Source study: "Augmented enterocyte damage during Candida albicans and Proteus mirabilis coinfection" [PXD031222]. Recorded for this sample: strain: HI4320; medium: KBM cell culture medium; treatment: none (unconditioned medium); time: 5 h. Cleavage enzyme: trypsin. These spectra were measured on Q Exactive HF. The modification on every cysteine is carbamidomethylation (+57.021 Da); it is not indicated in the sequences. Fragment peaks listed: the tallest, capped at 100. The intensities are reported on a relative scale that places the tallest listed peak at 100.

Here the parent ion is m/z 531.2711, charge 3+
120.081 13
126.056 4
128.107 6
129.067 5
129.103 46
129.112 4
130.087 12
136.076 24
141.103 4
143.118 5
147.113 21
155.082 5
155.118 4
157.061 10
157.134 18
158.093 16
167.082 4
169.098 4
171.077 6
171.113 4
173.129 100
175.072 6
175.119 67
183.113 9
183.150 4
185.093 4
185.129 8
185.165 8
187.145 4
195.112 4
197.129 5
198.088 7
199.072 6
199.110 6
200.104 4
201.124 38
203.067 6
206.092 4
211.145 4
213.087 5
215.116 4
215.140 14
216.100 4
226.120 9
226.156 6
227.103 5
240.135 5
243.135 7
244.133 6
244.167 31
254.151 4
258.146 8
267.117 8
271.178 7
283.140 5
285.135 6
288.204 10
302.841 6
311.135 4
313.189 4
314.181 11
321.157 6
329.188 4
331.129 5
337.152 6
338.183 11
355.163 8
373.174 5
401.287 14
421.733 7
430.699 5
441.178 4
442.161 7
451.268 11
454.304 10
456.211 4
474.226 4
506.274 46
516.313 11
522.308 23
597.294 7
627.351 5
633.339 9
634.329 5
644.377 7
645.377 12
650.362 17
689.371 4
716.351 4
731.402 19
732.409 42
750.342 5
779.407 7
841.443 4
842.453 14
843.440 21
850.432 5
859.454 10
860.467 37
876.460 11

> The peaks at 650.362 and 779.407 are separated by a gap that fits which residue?
The gap equals 129.045 and corresponds to glutamate (E), which has a residue mass of 129.043.

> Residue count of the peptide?
Peptide length = 13 residues.

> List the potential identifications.
LEDKETPEQALYR [secure]

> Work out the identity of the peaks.
129.11 → imm. R
136.08 → imm. Y
158.09 → y1-17
175.12 → y1
215.14 → a2
243.14 → b2
313.19 → QAL internal
321.16 → y2-17
337.15 → PEQ-18 internal
338.18 → y2
355.16 → PEQ internal
373.17 → EDK internal
451.27 → y3
456.21 → TPEQ internal
522.31 → y4
597.29 → b5-18
633.34 → y5-17
650.36 → y5
716.35 → b6
779.41 → y6
876.46 → y7
Probably mixed in: SLQSQDIIR (2+), giving b2 201.12, y2 288.20, y3 401.29, y4 516.31, y5 644.38, y6 731.40